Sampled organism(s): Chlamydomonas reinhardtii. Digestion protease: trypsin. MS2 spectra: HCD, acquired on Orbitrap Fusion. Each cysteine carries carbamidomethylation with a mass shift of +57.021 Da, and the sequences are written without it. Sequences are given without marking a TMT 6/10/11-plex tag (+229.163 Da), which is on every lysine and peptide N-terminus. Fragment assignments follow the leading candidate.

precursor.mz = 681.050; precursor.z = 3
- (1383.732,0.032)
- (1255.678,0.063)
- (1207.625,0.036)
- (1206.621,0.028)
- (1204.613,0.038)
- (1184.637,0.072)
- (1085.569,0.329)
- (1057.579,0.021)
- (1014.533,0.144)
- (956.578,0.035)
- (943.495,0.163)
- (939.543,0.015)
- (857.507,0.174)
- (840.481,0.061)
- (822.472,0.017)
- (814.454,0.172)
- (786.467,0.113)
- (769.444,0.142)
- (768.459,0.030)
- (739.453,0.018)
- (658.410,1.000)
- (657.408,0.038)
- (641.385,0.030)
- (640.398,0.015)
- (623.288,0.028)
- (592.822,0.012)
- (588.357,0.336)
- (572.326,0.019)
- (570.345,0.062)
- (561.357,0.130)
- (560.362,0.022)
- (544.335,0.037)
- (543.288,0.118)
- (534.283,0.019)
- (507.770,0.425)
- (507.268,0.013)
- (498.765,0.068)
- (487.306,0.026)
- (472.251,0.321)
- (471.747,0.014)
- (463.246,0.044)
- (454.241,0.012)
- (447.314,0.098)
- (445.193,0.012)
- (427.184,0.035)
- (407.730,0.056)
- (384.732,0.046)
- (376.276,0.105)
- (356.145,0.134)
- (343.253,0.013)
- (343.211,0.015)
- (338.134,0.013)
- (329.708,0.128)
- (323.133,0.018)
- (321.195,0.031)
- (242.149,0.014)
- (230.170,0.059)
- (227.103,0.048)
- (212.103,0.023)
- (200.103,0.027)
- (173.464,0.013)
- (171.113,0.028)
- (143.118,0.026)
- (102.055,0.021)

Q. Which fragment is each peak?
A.
376.276	y1
447.314	y2
561.357	y3
658.410	y4
329.708	y4 2+
786.467	y5
857.507	y6
956.578	y7
343.253	b1
487.306	b3
588.357	b4
814.454	b6
943.495	b7
1014.533	b8
1085.569	b9
1184.637	b10
1255.678	b11
1383.732	b12
544.335	y3-NH3
640.398	y4-H2O
641.385	y4-NH3
321.195	y4-NH3 2+
769.444	y5-NH3
840.481	y6-NH3
939.543	y7-NH3
570.345	b4-H2O
560.362	a4
1057.579	a9
143.118	internal-AV-CO
171.113	internal-AV
200.103	internal-AQ
212.103	internal-PN
227.103	internal-PE
242.149	internal-AAV
338.134	internal-PEE-H2O
356.145	internal-PEE
427.184	internal-PEEA
102.055	E immonium
230.170	tag ion

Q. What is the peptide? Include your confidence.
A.
  LGSTPEEAAVAQPNAK (confidence 0.99)

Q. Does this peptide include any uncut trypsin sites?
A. Count: 0.

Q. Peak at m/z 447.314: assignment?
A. At m/z 447.314 the ion is y2, which denotes the last 2 residues (AK), charge 1+.

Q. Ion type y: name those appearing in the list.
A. y1, y2, y3, y4, y5, y6 and y7.

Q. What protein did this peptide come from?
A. 1,3-beta-glucan synthase (CHLRE_13g574900v5, A0A2K3CZX6), residues 114 to 129.